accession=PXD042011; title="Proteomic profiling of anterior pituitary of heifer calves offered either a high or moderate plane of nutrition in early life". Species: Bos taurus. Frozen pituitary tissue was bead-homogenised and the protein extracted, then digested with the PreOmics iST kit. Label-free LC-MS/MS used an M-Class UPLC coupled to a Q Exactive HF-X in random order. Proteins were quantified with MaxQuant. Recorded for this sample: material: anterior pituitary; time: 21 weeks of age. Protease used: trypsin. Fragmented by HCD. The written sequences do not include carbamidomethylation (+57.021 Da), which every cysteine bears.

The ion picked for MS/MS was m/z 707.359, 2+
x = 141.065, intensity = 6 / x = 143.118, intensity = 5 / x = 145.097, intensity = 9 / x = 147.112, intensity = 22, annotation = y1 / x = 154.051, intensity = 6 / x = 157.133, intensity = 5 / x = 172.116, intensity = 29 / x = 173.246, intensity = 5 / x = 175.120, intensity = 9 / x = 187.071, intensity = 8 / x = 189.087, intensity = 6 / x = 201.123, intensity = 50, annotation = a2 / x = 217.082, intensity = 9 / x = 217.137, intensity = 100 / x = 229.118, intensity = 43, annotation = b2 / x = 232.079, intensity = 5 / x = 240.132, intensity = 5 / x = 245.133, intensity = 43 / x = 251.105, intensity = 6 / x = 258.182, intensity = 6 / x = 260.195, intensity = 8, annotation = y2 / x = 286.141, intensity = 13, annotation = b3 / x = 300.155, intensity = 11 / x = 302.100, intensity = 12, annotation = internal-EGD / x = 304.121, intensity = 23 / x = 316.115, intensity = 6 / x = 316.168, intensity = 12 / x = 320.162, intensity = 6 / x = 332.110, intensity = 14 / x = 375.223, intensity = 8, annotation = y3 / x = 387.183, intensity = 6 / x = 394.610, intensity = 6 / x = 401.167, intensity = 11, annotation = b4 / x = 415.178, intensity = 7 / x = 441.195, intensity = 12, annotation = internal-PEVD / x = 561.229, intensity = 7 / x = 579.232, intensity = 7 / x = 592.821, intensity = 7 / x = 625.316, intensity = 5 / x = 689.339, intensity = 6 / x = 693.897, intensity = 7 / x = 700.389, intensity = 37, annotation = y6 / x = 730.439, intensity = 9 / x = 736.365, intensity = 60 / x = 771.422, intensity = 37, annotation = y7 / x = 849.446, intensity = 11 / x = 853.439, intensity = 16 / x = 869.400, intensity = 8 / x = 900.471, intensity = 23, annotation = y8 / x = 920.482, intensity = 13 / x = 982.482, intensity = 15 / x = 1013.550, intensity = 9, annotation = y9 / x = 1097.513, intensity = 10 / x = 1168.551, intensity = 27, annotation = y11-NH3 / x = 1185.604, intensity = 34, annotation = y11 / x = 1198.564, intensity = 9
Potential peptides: {"VEGDLEAPEVDIK": 0.99}
Modifications: none | Monoisotopic mass: 1412.7035 Da | Share of listed intensity explained: 39% | Bonds covered: 9 of 12 | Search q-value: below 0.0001 | From protein: AHNAK nucleoprotein (AHNAK, A0A3Q1NE82) | Measured neutral mass: 1412.703 Da